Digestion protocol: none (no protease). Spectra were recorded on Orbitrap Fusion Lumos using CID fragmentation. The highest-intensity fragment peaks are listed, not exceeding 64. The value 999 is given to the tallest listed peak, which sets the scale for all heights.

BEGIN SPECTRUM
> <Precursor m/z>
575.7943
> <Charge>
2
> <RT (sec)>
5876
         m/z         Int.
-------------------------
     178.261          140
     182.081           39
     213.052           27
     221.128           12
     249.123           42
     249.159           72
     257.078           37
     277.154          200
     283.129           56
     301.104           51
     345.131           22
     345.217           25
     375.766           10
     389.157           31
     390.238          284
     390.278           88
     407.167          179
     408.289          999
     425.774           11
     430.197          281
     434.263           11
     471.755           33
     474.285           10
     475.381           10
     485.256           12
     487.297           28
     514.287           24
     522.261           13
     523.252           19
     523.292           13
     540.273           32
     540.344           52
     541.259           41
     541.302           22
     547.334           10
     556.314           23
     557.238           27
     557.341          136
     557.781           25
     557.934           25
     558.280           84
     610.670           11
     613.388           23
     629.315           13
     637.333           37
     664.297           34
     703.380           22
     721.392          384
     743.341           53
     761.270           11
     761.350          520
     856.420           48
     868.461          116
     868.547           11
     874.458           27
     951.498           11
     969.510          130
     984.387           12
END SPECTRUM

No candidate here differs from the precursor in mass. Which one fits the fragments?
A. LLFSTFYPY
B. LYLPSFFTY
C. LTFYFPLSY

Final answer: B, LYLPSFFTY.

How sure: firm
Labelled peaks:
ion	m/z
y6	761.35
b6	721.39
b3	390.24
y3	430.20
b2	277.15
b8	969.51
b7	868.46
a2	249.16
y2	283.13
y6-H2O	743.34
y7-H2O	856.42
int. FT	249.12
y1	182.08
y5	664.30
b5-H2O	556.31
b6-H2O	703.38
int. FT-CO	221.13
b8-H2O	951.50